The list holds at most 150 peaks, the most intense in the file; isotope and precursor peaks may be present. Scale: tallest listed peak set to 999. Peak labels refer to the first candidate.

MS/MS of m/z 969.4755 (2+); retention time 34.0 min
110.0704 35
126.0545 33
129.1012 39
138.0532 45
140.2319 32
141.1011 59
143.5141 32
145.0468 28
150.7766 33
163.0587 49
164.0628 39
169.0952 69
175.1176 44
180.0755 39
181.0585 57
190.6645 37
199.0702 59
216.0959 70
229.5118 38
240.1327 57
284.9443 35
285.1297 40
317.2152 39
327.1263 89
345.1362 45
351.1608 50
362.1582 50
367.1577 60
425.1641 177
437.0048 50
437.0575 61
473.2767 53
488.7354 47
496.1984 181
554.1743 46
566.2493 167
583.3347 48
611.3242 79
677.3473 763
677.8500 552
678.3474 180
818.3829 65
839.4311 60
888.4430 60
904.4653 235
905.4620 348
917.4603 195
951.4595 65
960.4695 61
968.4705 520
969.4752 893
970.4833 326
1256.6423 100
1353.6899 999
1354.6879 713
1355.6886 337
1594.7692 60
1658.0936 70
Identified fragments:
y1 +R	175.1176
y4 +QVA	473.2767
y8	917.4603
y11 +PLE	1256.6423
y12 +P	1353.6899
y12++	677.3473
b2 +QS	216.0959
b3 +E	345.1362
b2-NH3	199.0702
b3-H2O	327.1263
b4-NH3	425.1641
b5-NH3	496.1984
b6-H2O	566.2493
p-NH3++	960.4695
internal PA-CO	141.1011
internal PA	169.0952
internal PAA	240.1327
y12++ M+1	677.8500
y12++ M+2	678.3474
y12 M+1	1354.6879
y12 M+2	1355.6886
Candidate: QSEPAAPPLEVSEEQVAR as its M+1 isotope 0.90
PTMs: none; Chemical formula: C82H133N23O31; Calculated monoisotopic mass: 1935.9538 Da; Protein: Ubiquitin-associated domain-containing protein 2 (UBAC2, Q8NBM4); Protein positions: 295-312; Organism: Homo sapiens; Residues the ladder does not order: Q1-S2, P4-A6, P8-E10, V11-E14, Q15-A17

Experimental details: Organism(s): Homo sapiens. Digested with trypsin. The peptide ions were fragmented by HCD.